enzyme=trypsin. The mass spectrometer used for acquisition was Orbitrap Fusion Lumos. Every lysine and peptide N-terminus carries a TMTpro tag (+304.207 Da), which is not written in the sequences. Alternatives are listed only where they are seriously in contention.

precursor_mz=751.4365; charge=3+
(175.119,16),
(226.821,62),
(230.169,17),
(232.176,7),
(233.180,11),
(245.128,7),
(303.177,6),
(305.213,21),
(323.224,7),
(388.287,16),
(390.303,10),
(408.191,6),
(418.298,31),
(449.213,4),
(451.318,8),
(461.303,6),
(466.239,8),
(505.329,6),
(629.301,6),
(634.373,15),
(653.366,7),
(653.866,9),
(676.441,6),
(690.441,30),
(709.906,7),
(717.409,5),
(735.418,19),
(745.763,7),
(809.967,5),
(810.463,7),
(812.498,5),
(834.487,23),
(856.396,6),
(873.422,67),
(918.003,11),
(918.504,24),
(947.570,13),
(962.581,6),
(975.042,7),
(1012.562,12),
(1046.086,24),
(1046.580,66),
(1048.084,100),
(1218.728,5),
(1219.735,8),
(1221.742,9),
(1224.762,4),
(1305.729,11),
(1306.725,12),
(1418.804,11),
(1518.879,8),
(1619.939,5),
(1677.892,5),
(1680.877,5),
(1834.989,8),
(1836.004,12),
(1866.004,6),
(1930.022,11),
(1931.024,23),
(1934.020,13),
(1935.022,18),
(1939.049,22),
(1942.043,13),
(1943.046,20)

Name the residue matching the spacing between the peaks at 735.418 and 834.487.
Gap 99.069: valine (V), residue mass 99.068.

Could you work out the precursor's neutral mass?
Multiplying (m/z − 1.00728) by 3 gives a neutral mass of 2251.288 Da.

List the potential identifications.
LSETVIKPFYYQR (0.99)

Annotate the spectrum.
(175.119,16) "y1",
(226.821,62) "none",
(230.169,17) "none",
(232.176,7) "none",
(233.180,11) "none",
(245.128,7) "none",
(303.177,6) "y2",
(305.213,21) "intact tag",
(323.224,7) "none",
(388.287,16) "none",
(390.303,10) "a1",
(408.191,6) "int PFY",
(418.298,31) "b1",
(449.213,4) "y3-NH3",
(451.318,8) "none",
(461.303,6) "none",
(466.239,8) "y3",
(505.329,6) "b2",
(629.301,6) "y4",
(634.373,15) "b3",
(653.366,7) "y7²⁺",
(653.866,9) "y7²⁺+i",
(676.441,6) "none",
(690.441,30) "b7²⁺",
(709.906,7) "y8²⁺",
(717.409,5) "b4-H2O",
(735.418,19) "b4",
(745.763,7) "p-NH3³⁺",
(809.967,5) "y10²⁺",
(810.463,7) "y10²⁺+i",
(812.498,5) "b9²⁺",
(834.487,23) "b5",
(856.396,6) "y6-NH3",
(873.422,67) "y6",
(918.003,11) "y12²⁺",
(918.504,24) "y12²⁺+i",
(947.570,13) "b6",
(962.581,6) "none",
(975.042,7) "none",
(1012.562,12) "none",
(1046.086,24) "none",
(1046.580,66) "none",
(1048.084,100) "none",
(1218.728,5) "none",
(1219.735,8) "none",
(1221.742,9) "none",
(1224.762,4) "none",
(1305.729,11) "y7",
(1306.725,12) "y7+i",
(1418.804,11) "y8",
(1518.879,8) "none",
(1619.939,5) "none",
(1677.892,5) "none",
(1680.877,5) "none",
(1834.989,8) "y12",
(1836.004,12) "y12+i",
(1866.004,6) "none",
(1930.022,11) "none",
(1931.024,23) "none",
(1934.020,13) "none",
(1935.022,18) "none",
(1939.049,22) "none",
(1942.043,13) "none",
(1943.046,20) "none"

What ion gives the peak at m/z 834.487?
m/z 834.487: b5, the first 5 residues (LSETV), charge 1+.